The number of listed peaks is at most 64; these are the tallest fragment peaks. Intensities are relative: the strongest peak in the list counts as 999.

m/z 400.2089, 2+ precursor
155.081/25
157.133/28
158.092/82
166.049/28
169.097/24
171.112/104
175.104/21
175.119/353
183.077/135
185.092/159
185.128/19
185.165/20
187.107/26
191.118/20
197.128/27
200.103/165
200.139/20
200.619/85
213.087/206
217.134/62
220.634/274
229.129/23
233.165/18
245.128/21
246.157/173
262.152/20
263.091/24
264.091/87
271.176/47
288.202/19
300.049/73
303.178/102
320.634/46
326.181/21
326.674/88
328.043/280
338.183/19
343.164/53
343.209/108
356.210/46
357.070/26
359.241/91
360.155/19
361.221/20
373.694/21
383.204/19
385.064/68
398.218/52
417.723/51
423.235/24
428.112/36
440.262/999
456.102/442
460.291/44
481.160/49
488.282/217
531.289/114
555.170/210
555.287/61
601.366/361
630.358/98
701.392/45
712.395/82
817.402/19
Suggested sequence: FPDPPAR - very strong, 99%
Modifications: none | Calculated monoisotopic mass: 798.4024 Da | Mass error: +1.0 ppm | Share of listed intensity explained: 36% | Bond coverage: 6 of 6 | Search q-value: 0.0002 | Source protein: Glycosyl transferase, group 1 family protein (SPO0554, Q5LVZ0) | Taxon: Ruegeria pomeroyi | Neutral mass: 798.403 Da | Residues whose order the peaks leave open: none
Peak labels: {"y1-NH3": 158.09, "y1": 175.12, "a2": 217.13, "y4^2": 220.63, "y2-NH3": 229.13, "b2": 245.13, "y2": 246.16, "y3-NH3": 326.18, "y6^2": 326.67, "y3": 343.21, "b3": 360.16, "y4-NH3": 423.24, "y4": 440.26, "y5": 555.29}

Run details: The study covers Alteromonas macleodii and Ruegeria pomeroyi DSS-3. Sample details: strain: DSS-3; material: cells; medium: acetate. Enzyme used for proteolysis: trypsin. MS used: Orbitrap Fusion.